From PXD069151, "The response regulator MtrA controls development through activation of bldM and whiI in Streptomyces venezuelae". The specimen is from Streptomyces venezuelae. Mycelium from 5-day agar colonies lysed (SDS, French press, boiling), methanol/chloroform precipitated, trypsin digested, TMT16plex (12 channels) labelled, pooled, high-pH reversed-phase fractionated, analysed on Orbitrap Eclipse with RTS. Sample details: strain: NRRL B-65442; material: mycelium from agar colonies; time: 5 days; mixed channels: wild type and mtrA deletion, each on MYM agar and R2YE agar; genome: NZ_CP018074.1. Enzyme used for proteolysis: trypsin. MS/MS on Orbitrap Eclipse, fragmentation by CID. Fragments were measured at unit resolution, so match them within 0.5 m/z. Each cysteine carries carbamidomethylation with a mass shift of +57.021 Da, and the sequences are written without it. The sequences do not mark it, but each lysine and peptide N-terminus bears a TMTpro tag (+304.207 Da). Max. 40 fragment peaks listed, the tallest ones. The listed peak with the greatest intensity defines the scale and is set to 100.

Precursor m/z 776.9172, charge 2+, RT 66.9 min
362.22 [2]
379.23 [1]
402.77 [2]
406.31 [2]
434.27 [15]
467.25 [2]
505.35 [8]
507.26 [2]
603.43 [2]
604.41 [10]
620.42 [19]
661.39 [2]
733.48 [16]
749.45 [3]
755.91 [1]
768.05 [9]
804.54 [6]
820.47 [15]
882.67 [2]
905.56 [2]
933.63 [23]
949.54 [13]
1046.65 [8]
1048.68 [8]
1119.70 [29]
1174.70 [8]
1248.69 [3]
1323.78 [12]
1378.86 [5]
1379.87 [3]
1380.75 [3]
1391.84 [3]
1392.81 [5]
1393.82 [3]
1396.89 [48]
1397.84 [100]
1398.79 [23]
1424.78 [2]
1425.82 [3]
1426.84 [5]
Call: EAVEAELQFGR (prob. 99%)
PTMs: only the fixed ones
Formula: C62[13C]7H110N16[15N]2O22
Precursor mass error: -1.2 ppm
Cleavages seen: 9 of 10
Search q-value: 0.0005
Observed mass: 1551.820 Da
Assignments:
* 1119.70 = y10
* 933.63 = b6
* 620.42 = y5
* 733.48 = b4
* 820.47 = y7
* 434.27 = b1
* 949.54 = y8
* 604.41 = b3
* 768.05 = prec-H2O²⁺
* 1174.70 = b8
* 1046.65 = b7
* 1048.68 = y9
* 505.35 = b2
* 804.54 = b5
* 1378.86 = b10
* 1379.87 = b10 iso1
* 749.45 = y6
* 406.31 = a1
* 507.26 = y4
* 362.22 = y3-NH3
* 603.43 = y5-NH3
* 379.23 = y3